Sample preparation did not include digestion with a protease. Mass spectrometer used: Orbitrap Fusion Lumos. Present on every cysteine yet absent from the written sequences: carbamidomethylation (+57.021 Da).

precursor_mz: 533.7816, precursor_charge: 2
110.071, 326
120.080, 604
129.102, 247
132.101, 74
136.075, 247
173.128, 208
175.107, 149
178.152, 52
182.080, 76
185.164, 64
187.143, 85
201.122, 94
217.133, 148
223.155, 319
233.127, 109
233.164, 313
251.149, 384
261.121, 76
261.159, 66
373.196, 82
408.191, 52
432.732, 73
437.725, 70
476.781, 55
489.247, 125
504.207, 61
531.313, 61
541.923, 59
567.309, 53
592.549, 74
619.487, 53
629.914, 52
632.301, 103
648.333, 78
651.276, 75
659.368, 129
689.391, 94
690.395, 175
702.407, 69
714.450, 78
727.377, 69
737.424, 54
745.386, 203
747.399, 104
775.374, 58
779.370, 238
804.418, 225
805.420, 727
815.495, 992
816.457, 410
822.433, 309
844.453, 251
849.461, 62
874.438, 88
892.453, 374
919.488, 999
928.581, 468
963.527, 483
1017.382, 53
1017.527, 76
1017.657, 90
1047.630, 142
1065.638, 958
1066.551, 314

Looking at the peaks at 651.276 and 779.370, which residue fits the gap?
The match is lysine (K): gap 128.094, residue mass 128.095.

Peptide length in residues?
9 residues long.

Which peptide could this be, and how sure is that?
FPYQDKLVG, probability 99%

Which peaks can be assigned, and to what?
919.488,y8
120.080,imm(F)
892.453,b7
1066.551,precursor
822.433,y7
136.075,imm(Y)
779.370,b6
804.418,y7-H2O
745.386,int(PYQDKL)
175.107,y2
217.133,a2
659.368,y6
632.301,int(PYQDK)
874.438,b7-H2O
651.276,b5
437.725,b7-H2O++
504.207,int(PYQD)
531.313,y5
408.191,b3